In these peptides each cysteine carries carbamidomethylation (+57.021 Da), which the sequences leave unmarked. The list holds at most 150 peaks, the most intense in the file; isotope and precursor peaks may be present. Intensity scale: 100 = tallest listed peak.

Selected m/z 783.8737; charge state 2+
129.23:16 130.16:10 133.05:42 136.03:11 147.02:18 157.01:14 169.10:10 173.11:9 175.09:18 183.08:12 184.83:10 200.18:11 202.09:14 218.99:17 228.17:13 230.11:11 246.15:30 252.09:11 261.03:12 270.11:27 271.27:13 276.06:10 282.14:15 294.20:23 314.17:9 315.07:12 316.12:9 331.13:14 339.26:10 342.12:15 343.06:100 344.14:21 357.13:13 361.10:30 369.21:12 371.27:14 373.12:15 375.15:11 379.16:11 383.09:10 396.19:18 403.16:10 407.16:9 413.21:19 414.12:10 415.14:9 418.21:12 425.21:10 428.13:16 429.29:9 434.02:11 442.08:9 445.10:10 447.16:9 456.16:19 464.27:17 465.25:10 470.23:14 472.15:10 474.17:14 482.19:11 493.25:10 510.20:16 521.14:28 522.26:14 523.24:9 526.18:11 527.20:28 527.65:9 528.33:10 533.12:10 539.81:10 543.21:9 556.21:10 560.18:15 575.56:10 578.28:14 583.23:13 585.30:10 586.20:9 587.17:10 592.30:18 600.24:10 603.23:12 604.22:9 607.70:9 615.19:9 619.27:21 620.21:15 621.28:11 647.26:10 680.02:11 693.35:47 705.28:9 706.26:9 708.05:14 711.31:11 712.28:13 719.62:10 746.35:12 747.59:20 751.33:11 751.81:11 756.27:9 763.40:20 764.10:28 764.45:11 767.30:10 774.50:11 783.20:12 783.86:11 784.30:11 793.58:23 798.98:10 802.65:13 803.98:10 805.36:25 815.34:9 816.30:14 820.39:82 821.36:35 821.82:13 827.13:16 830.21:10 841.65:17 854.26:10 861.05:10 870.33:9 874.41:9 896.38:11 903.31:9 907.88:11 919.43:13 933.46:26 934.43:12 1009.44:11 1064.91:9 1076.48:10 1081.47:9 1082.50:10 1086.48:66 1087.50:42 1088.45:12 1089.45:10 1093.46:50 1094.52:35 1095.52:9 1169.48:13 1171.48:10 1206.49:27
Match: EACICLGGNAGGLFK - near certain
Modifications: only the fixed ones; Formula: C66H107N19O21S2; Calculated mass: 1565.7330 Da; Explained intensity: 23%; Cleavages seen: 11 of 14; Protein's organism: Trichodesmium erythraeum; Neutral mass: 1565.733 Da; Order not shown by the fragments: E1-C3, A10-G11
Fragment annotation:
- y1+, 147.02
- a2+, 173.11
- b2-H2O+, 183.08
- y2+, 294.20
- b3-H2O+, 343.06
- b3+, 361.10
- y3+, 407.16
- b4-H2O+, 456.16
- y4+, 464.27
- b4+, 474.17
- y6+, 592.30
- y7+, 706.26
- y8+, 763.40
- y9+, 820.39
- y9+ iso1, 821.36
- y10+, 933.46
- y10+ iso1, 934.43
- y11+, 1093.46
- y11+ iso1, 1094.52

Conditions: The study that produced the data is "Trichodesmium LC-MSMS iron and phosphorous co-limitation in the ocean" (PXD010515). The material is from Trichodesmium erythraeum IMS101. The sample: strain: IMS101. The peptides come from proteins digested with trypsin. Acquisition was done on Orbitrap Fusion. Fragments were measured at unit resolution, so match them within 0.5 m/z.